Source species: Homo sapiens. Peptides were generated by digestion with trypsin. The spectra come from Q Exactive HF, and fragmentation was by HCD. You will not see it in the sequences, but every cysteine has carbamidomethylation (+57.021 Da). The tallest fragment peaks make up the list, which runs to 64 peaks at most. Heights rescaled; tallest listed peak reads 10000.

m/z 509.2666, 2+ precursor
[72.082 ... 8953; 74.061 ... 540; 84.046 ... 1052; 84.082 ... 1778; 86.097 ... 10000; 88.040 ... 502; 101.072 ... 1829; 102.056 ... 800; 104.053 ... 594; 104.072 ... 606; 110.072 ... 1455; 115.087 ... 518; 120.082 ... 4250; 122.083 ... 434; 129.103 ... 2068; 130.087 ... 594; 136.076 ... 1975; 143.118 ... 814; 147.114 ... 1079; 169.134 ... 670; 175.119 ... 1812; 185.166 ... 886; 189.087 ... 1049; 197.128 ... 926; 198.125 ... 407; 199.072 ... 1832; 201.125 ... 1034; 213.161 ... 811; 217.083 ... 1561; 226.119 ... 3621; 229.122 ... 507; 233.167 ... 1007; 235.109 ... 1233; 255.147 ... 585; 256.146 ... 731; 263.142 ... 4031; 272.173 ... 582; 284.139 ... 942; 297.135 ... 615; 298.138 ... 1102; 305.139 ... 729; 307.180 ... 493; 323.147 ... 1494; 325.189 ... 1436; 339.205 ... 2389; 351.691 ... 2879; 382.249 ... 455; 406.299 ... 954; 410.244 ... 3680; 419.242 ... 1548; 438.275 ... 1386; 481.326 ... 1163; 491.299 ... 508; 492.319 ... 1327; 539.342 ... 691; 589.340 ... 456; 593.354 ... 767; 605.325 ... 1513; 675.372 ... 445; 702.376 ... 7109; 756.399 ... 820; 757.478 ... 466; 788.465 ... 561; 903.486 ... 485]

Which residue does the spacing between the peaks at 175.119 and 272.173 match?
For a gap of 97.054, the match is proline (P), with residue mass 97.053.

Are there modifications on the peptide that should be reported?
Modifications to report: none.

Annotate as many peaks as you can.
175.119  y1
272.173  y2
419.242  y3
605.325  y4
702.376  y5
351.691  y5++
217.083  b2
255.147  y2-NH3
199.072  b2-H2O
298.138  b3-H2O
88.040  a1
189.087  a2
72.082  imm(V)
74.061  imm(T)
120.082  imm(F)

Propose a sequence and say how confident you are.
DTVPWFPR
Est. probability: 99%
Also possible: none close